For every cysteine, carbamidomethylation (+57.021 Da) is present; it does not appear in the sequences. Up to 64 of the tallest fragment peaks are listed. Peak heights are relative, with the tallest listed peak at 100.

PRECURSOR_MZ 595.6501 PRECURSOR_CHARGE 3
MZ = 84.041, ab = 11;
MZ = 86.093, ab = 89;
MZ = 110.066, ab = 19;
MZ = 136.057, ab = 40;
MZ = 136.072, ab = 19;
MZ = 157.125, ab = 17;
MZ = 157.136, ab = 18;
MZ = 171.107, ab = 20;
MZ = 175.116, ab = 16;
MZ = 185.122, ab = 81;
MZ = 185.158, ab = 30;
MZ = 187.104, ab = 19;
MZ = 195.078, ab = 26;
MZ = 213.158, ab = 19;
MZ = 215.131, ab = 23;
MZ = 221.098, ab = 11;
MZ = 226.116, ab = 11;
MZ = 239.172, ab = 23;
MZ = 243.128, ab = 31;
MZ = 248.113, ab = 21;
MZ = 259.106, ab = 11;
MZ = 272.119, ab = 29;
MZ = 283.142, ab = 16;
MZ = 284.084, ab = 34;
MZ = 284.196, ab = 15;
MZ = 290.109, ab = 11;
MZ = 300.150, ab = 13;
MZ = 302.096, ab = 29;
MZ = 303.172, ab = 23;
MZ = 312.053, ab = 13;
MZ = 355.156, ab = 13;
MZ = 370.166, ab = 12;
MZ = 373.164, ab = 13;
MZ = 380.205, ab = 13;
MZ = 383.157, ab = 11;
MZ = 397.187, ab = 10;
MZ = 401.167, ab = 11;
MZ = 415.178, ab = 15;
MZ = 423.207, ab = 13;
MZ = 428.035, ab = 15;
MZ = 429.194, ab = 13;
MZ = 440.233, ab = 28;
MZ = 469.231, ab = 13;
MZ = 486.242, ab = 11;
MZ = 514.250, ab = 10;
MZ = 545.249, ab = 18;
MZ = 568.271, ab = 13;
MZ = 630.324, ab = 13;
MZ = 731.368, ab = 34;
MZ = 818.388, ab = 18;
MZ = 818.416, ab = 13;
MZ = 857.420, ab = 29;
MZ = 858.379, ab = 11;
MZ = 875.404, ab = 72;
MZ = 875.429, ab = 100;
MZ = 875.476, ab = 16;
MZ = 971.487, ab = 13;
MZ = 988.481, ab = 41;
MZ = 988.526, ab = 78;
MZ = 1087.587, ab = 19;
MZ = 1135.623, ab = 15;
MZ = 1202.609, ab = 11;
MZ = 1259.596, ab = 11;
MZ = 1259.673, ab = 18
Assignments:
- immonium L/I, 86.09
- immonium Y, 136.07
- a2, 157.14
- y1, 175.12
- int. EGD-H2O, 284.08
- b3, 284.20
- int. EGD, 302.10
- y3, 303.17
- int. LEGD, 415.18
- y4-NH3, 423.21
- y8-H2O++, 429.19
- y4, 440.23
- y9-NH3++, 486.24
- y6, 731.37
- y7, 818.39
- y8-NH3, 858.38
- y8, 875.40
- y9-NH3, 971.49
- y9, 988.48
- y11, 1202.61
- y12, 1259.60
Shortlist: {"IAVLEGDVLGSYQHGAR": "99%"}
Chemical formula: C78H125N23O25
Bond coverage: 10 of 16
From protein: Elongation factor Ts (tsf, A6T4X2)
Protein positions: 135-151
Stretches of unproven order: I1-V3, L4-E5, D7-V8, Y12-Q13, G15-A16

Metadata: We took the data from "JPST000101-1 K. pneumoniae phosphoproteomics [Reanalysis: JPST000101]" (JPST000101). The sample was sourced from Klebsiella pneumoniae. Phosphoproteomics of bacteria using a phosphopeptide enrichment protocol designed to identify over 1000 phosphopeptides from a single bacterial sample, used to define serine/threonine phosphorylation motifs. Conditions of this sample: extract: phosphopeptide enrichment. Peptides were produced with trypsin as the protease. The instrument in this experiment was TripleTOF 5600.